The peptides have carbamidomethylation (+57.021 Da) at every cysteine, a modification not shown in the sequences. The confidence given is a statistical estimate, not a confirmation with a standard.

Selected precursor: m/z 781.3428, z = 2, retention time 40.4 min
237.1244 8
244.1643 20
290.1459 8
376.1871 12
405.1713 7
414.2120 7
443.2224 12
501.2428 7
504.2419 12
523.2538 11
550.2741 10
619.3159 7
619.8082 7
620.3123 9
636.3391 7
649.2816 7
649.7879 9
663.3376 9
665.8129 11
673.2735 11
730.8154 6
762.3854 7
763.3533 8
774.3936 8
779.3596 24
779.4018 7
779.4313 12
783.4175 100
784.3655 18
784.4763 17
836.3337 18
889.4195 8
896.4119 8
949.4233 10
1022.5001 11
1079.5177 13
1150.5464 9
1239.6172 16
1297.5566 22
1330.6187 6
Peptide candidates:
- TYGGSFLYHMN(deam)DR (very high)
Elemental formula: C69H96N18O22S
Calculated mass: 1560.6667 Da
Cleavages seen: 7 of 12
Fragment ions:
a2 237.1244
y2 290.1459
y3 405.1713
internal-LYH 414.2120
y11 2+ 649.2816
y11 2+ isotope 649.7879
y5 673.2735
y12 2+ 730.8154
y6 836.3337
b8 889.4195
y7 949.4233
y11 1297.5566

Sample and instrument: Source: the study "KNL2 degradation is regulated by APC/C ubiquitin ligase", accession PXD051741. The sample was sourced from Arabidopsis thaliana. Sample details: extract: IgG bead affinity purification, in-gel tryptic digest. The sample was digested using trypsin. Instrument used: maXis.